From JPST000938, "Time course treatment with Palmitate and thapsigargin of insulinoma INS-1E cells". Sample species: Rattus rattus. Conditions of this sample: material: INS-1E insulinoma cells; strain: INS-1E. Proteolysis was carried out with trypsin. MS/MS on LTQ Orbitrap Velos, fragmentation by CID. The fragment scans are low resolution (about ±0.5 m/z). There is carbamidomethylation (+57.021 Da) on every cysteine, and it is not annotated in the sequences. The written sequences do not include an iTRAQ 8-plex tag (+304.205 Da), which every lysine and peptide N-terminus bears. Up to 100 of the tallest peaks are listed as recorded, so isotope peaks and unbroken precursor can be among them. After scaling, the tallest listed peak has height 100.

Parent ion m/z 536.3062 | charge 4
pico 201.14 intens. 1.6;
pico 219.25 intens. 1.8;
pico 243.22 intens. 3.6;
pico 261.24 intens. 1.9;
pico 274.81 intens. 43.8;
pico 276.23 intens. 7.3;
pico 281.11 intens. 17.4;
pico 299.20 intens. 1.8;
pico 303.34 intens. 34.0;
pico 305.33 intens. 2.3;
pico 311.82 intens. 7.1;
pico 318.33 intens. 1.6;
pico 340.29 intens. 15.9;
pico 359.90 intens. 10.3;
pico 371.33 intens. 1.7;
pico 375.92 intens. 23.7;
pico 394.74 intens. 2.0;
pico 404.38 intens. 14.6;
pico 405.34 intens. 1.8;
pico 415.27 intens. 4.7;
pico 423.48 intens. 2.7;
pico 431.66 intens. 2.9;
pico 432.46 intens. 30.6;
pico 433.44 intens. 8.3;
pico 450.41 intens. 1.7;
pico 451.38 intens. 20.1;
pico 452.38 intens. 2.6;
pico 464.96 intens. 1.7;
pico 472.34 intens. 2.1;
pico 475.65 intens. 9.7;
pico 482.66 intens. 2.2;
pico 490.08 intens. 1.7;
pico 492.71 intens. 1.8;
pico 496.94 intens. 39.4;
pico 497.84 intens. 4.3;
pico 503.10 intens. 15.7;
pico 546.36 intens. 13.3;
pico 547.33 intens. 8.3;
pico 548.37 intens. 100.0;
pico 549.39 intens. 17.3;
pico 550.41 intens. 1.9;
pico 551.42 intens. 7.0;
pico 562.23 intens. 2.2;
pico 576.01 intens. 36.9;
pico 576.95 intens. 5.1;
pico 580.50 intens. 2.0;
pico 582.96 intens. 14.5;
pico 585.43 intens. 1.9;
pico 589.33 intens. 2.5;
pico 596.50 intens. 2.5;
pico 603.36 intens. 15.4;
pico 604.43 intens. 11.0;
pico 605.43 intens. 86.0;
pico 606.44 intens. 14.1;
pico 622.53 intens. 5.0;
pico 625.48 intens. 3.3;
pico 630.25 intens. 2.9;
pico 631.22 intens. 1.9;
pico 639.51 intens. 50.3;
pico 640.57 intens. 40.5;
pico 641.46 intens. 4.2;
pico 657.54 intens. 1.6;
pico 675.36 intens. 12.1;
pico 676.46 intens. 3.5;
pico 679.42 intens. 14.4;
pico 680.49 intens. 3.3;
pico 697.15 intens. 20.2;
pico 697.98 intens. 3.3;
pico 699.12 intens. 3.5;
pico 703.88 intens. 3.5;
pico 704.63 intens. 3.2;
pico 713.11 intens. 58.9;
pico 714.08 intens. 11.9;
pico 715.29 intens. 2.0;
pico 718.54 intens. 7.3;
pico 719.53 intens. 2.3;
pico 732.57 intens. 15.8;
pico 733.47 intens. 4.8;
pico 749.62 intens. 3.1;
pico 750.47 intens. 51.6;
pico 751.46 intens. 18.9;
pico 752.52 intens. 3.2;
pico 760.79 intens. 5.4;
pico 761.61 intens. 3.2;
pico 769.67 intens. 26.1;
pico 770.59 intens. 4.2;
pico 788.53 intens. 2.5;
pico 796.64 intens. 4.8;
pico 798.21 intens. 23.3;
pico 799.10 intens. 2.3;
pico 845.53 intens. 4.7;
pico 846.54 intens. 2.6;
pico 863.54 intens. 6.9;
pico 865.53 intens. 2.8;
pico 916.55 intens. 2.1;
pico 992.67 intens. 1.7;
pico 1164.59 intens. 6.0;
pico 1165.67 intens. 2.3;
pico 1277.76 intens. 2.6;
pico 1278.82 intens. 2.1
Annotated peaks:
y1+	451.38
y2+	548.37
y2++	274.81
y3+	605.43
y3++	303.34
y4+	718.54
y4++	359.90
y5+	865.53
y8++	576.01
y10++	697.15
y11++	732.57
y13++	796.64
b1+	404.38
b2+	551.42
b3+	622.53
b4+	679.42
b4++	340.29
b5+	750.47
b5++	375.92
b6+	863.54
b6++	432.46
b7+	992.67
b7++	496.94
b9+	1164.59
b9++	582.96
b10+	1277.76
b10++	639.51
b11++	713.11
b12++	769.67
b13++	798.21
b6-H2O+	845.53
b11-H2O++	703.88
b1+ 13C	405.34
y1+ 13C	452.38
y2+ 13C	549.39
y3+ 13C	606.44
b4+ 13C	680.49
y4+ 13C	719.53
b5+ 13C	751.46
b9+ 13C	1165.67
b10+ 13C	1278.82
Candidate: VM(ox)AGALEGDLFIGPK
Certainty: tentative
Other contenders: VM(ox)AGALEGDIFIGPK - doubtful
These differ only by I and L, which have the same mass.
Neutral mass: 2141.196 Da